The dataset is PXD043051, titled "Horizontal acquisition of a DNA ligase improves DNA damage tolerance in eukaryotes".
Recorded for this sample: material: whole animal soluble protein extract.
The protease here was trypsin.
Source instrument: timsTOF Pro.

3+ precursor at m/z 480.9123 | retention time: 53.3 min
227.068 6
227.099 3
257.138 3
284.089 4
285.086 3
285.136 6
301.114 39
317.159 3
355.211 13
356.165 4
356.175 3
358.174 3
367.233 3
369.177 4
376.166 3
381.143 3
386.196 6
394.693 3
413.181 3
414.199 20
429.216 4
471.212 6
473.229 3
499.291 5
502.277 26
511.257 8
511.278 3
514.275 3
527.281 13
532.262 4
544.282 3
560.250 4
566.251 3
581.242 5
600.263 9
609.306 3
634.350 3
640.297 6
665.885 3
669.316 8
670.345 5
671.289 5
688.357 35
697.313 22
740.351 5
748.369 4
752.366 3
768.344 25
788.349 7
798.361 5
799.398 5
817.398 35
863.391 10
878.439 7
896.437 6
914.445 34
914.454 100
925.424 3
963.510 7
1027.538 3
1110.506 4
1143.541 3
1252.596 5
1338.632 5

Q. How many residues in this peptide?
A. Peptide length = 12 residues.

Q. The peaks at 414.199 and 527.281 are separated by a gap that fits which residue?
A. Peak-to-peak difference 113.082; matches leucine or isoleucine (L/I), residue mass 113.084.

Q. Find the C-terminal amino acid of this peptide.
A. Lysine, i.e. K.

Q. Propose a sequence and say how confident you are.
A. IGQDIPEWFHAK, confident, 99%

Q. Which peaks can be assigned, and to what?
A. {"914.454": "y7", "301.114": "int GQD", "817.398": "y6", "688.357": "y5", "502.277": "y4", "768.344": "int PEWFHA", "697.313": "int PEWFH", "414.199": "b4", "355.211": "y3", "527.281": "b5", "471.212": "int WFH", "285.136": "int FH", "896.437": "y7-H2O", "499.291": "a5", "799.398": "y6-H2O", "560.250": "int PEWF", "356.175": "int FHA", "1027.538": "y8", "413.181": "int PEW", "257.138": "int FH-CO", "514.275": "y8^2+"}

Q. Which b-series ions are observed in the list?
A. b4 and b5.

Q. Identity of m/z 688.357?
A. The signal at m/z 688.357 is annotated y5: the last 5 residues (WFHAK), charge 1+.